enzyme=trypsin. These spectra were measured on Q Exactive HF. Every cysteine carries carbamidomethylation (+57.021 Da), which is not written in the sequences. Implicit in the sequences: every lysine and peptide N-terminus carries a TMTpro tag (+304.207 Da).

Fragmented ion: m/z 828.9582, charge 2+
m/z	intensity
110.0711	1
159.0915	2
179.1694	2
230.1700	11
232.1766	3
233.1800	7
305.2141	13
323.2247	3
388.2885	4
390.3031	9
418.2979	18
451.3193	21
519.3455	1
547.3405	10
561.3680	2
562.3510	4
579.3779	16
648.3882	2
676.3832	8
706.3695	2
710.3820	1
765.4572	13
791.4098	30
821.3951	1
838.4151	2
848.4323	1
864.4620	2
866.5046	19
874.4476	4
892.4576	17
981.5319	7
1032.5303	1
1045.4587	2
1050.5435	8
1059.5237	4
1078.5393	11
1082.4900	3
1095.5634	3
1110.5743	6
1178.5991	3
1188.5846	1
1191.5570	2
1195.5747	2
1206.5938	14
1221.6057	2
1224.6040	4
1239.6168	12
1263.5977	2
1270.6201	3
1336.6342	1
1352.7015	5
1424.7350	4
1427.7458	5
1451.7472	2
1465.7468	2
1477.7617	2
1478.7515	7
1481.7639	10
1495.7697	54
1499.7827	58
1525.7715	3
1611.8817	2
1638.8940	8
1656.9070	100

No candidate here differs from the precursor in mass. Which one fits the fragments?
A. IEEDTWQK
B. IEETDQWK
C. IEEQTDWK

Result: A, IEEDTWQK. How many b and y ions does each candidate match? 14 for A, 10 for B and 8 for C.

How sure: 0.99
Peak labels: y1 = 451.3193, y2 = 579.3779, y3 = 765.4572, y4 = 866.5046, y5 = 981.5319, y6 = 1110.5743, y7 = 1239.6168, b1 = 418.2979, b2 = 547.3405, b3 = 676.3832, b4 = 791.4098, b5 = 892.4576, b6 = 1078.5393, b7 = 1206.5938, y2-H2O = 561.3680, y2-NH3 = 562.3510, y7-H2O = 1221.6057, b5-H2O = 874.4476, b7-H2O = 1188.5846, a1 = 390.3031, a2 = 519.3455, a3 = 648.3882, a5 = 864.4620, a6 = 1050.5435, a7 = 1178.5991, parent = 1656.9070, W immonium = 159.0915, intact tag = 305.2141